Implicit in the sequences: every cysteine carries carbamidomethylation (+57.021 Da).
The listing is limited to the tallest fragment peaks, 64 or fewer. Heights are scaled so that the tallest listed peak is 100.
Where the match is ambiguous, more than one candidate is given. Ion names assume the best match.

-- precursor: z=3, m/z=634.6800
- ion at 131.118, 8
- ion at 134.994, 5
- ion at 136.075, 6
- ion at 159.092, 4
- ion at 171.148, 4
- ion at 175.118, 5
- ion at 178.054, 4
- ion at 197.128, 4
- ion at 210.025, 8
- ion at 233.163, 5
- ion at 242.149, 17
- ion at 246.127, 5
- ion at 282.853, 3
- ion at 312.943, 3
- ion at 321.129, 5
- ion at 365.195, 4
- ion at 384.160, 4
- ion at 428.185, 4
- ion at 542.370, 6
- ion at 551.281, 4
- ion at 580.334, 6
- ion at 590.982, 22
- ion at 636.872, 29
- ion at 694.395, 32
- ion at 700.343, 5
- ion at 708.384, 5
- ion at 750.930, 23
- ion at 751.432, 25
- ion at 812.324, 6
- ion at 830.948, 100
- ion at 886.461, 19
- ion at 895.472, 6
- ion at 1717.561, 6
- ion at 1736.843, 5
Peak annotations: 830.948 is y14^2, 694.395 is y12^2, 636.872 is y11^2, 751.432 is y13^2 13C, 750.930 is y13^2, 886.461 is y15-NH3^2, 242.149 is b2, 580.334 is y10^2, 175.118 is y1
Interpretation: IQCIDISMILAEAIRR (confidence 90%)
Formula: C81H144N24O24S2; Calculated mass: 1901.0227 Da; Bonds covered: 6 of 15; Source protein: ribose-phosphate diphosphokinase (prps-1, Q6AHR3); Position in protein: 414-429; Taxon: Caenorhabditis elegans

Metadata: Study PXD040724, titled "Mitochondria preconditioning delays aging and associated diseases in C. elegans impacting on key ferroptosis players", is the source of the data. The sample under study is from Caenorhabditis elegans. Sample conditions: material: whole worms; extract: tryptic digest of worm lysate. enzyme=trypsin. Note that the instrument was Q Exactive.